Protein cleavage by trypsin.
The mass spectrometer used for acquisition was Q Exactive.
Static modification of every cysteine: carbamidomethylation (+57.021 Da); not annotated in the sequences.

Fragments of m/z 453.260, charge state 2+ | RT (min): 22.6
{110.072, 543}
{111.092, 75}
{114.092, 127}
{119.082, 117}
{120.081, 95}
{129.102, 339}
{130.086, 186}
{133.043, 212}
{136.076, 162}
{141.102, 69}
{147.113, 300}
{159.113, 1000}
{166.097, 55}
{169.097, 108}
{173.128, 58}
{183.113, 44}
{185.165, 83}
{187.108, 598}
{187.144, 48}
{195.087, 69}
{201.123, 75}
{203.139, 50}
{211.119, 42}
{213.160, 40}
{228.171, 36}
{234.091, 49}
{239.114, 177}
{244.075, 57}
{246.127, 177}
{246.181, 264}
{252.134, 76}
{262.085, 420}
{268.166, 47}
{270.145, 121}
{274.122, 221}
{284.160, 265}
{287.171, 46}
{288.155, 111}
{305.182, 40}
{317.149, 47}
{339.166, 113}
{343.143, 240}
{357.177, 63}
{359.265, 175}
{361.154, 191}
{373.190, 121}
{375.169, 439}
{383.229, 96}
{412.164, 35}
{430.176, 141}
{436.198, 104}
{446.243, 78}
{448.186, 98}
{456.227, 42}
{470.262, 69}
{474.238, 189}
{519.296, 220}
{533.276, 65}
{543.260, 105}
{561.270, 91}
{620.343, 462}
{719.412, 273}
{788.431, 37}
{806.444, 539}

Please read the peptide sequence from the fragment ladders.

The precursor ion (m/z 453.260, charge 2+) has a neutral mass of 904.505 Da.

y series (read from the C-terminus; start 19.018, water plus a proton):
y1 147.113: +128.095 = K
y2 246.181: +99.068 = V
y3 359.265: +113.084 = L/I
y4 519.296: +160.031 = C(+57.02)
y5 620.343: +101.047 = T
y6 719.412: +99.069 = V
y7 806.444: +87.032 = S
Step from the final y ion to the whole peptide (MH+): 99.07 = V

Matched peptide: VSVTCLVK. Calculated mass: 904.505 Da. The ladders do not distinguish L from I.

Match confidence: 99%
Assignments:
159.113  a2
187.108  b2
806.444  y7
620.343  y5
375.169  int(TCL)
129.102  y1-H2O
147.113  y1
719.412  y6
246.181  y2
343.143  int(VTC-H2O)
519.296  y4
133.043  imm(C(cam))
361.154  int(VTC)
474.238  int(VTCL)
130.086  y1-NH3
359.265  y3
373.190  int(CLV)
270.145  int(SVT-H2O)
288.155  int(SVT)
169.097  b2-H2O
448.186  int(SVTC)
268.166  b3-H2O
788.431  y7-H2O
228.171  y2-H2O